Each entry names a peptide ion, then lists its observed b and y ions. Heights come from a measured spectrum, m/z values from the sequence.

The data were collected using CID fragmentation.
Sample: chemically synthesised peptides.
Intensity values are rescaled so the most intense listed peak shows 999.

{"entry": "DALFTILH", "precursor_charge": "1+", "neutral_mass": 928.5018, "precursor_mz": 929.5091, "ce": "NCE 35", "ms2": {"269.161": [73, "y_2"], "300.155": [73, "b_3"], "382.245": [146, "y_3"], "447.224": [171, "b_4"], "483.293": [219, "y_4"], "548.271": [219, "b_5"], "630.361": [244, "y_5"], "661.356": [707, "b_6"], "743.445": [317, "y_6"], "774.440": [999, "b_7"], "814.482": [755, "y_7"]}}

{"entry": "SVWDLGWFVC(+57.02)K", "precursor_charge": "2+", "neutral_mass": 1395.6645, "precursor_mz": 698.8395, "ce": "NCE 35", "ms2": {"307.143": [140, "y_2"], "373.187": [30, "b_3"], "406.212": [130, "y_3"], "488.214": [60, "b_4"], "553.280": [360, "y_4"], "601.298": [160, "b_5"], "605.789": [999, "y_9^2"], "655.324": [10, "y_10^2"], "658.320": [140, "b_6"], "739.360": [180, "y_5"], "796.381": [529, "y_6"], "844.399": [180, "b_7"], "909.465": [110, "y_7"], "991.467": [110, "b_8"], "1024.492": [150, "y_8"], "1090.536": [170, "b_9"], "1210.571": [210, "y_9"], "1250.566": [100, "b_10"]}}

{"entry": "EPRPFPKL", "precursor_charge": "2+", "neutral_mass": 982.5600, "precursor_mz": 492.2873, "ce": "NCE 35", "ms2": {"227.103": [20, "b_2"], "260.197": [20, "y_2"], "357.250": [80, "y_3"], "362.692": [80, "b_6^2"], "379.240": [10, "y_6^2"], "383.204": [10, "b_3"], "426.740": [130, "b_7^2"], "427.766": [999, "y_7^2"], "601.371": [20, "y_5"], "627.325": [80, "b_5"], "724.378": [20, "b_6"], "852.473": [20, "b_7"]}}

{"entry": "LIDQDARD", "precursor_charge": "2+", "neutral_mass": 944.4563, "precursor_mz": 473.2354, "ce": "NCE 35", "ms2": {"227.175": [250, "b_2"], "290.146": [40, "y_2"], "342.202": [70, "b_3"], "360.151": [40, "y_6^2"], "361.183": [140, "y_3"], "406.717": [80, "b_7^2"], "416.693": [50, "y_7^2"], "585.288": [70, "b_5"], "604.269": [90, "y_5"], "656.325": [10, "b_6"], "719.295": [999, "y_6"], "832.380": [30, "y_7"]}}

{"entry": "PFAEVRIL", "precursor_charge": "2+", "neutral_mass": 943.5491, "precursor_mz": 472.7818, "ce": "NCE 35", "ms2": {"245.186": [280, "y_2"], "316.166": [120, "b_3"], "350.721": [110, "y_6^2"], "401.287": [80, "y_3"], "407.235": [210, "b_7^2"], "424.255": [20, "y_7^2"], "445.208": [110, "b_4"], "500.355": [230, "y_4"], "544.277": [30, "b_5"], "629.398": [220, "y_5"], "700.435": [999, "y_6"], "813.462": [20, "b_7"], "847.504": [180, "y_7"]}}